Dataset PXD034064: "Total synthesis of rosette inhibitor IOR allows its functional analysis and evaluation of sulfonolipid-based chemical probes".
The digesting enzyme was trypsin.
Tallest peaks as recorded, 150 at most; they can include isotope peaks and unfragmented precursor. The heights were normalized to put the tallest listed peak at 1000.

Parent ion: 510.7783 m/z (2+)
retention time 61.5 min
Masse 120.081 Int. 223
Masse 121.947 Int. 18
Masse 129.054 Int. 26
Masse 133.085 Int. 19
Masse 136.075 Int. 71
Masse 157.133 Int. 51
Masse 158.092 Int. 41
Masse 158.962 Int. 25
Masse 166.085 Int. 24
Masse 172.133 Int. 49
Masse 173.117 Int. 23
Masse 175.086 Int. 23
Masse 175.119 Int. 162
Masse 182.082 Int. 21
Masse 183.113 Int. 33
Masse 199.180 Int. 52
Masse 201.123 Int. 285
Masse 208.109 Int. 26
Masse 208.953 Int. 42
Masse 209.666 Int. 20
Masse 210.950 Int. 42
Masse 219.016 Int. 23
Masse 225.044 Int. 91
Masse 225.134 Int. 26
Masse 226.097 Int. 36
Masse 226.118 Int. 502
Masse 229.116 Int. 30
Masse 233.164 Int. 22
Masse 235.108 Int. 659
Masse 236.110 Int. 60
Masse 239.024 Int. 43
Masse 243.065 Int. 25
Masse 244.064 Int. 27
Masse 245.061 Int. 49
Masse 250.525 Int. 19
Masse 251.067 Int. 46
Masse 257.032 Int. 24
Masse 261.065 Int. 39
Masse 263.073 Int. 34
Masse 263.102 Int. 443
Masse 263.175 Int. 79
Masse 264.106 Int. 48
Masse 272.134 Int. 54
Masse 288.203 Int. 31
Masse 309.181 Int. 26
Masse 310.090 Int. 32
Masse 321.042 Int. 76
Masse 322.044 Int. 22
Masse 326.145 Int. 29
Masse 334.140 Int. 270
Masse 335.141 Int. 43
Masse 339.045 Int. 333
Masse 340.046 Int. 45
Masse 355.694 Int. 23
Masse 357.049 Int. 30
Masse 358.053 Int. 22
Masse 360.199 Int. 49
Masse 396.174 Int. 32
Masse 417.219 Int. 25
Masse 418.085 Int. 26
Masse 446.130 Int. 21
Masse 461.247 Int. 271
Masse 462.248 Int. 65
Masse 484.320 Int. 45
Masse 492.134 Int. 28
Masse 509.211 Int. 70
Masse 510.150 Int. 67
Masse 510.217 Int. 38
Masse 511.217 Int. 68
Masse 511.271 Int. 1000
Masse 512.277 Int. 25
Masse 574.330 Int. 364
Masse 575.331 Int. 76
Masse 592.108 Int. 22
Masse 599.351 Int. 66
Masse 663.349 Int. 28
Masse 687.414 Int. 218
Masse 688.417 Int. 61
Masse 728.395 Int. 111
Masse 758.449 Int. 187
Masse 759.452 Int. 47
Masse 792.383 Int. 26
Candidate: DFALITANR, very strong
Elemental formula: C45H73N13O14
Theoretical neutral mass: 1019.5400 Da
Error: +2.0 ppm
Matched intensity: 44%
Protein match: Glucose-1-phosphate thymidylyltransferase (GCM10007049_29000, A0A918Q7J4)
Residues: 147-155
Peak assignments: 120.08 is Imm-F | 158.09 is y1-NH3 | 175.12 is y1 | 235.11 is a2 | 236.11 is a2 iso1 | 263.10 is b2 | 264.11 is b2 iso1 | 272.13 is y2-NH3 | 334.14 is b3 | 335.14 is b3 iso1 | 360.20 is y3 | 461.25 is y4 | 462.25 is y4 iso1 | 574.33 is y5 | 575.33 is y5 iso1 | 687.41 is y6 | 688.42 is y6 iso1 | 758.45 is y7 | 759.45 is y7 iso1